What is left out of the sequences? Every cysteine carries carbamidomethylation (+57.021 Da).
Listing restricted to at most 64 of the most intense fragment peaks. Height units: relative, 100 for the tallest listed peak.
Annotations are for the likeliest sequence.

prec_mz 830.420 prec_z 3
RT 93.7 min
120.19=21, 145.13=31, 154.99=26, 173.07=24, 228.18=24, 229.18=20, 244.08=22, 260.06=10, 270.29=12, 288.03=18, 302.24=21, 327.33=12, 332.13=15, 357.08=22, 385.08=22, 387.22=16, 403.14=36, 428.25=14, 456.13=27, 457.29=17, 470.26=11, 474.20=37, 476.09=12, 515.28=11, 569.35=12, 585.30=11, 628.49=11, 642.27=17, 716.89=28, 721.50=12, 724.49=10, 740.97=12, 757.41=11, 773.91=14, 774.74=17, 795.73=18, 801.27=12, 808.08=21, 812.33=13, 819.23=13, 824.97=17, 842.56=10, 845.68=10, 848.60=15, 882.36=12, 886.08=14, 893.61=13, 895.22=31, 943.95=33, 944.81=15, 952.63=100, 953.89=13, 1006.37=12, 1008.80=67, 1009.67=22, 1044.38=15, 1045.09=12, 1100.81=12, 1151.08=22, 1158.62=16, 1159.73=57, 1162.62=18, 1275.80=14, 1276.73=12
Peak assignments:
y10+ 1162.62
y11+ 1275.80
y13++ 716.89
y14++ 773.91
y16++ 895.22
y18++ 1008.80
y19++ 1044.38
b2+ 173.07
b3+ 288.03
b4+ 403.14
b5+ 474.20
y16-H2O++ 886.08
b2-H2O+ 154.99
b4-H2O+ 385.08
b5-H2O+ 456.13
b8-H2O+ 812.33
a2+ 145.13
a3+ 260.06
y11+ M+1 1276.73
Match: ATDDAINEIDGVLASKEKEIMQV
Chance of being right: 90%
Calculated mass: 2488.2367 Da | Matched intensity: 36% | Cleavages seen: 9 of 22 | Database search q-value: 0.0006 | Protein: Ribosome-recycling factor (frr, A9W4H6) | Residues: 165-187 | Neutral mass: 2488.238 Da | Stretches of unproven order: A1-T2, I6-N7, E8-I9, G11-V12, A14-V23

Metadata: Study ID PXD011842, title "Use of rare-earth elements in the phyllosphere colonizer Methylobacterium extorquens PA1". The sample material stems from Methylorubrum extorquens PA1. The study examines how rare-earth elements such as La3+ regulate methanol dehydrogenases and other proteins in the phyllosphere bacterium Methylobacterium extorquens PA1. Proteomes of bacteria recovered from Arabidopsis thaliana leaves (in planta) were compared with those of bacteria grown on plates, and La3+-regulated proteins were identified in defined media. For digestion, trypsin was used. Instrument: Orbitrap Fusion; fragmentation: HCD. MS2 resolution: low (0.5 m/z tolerance).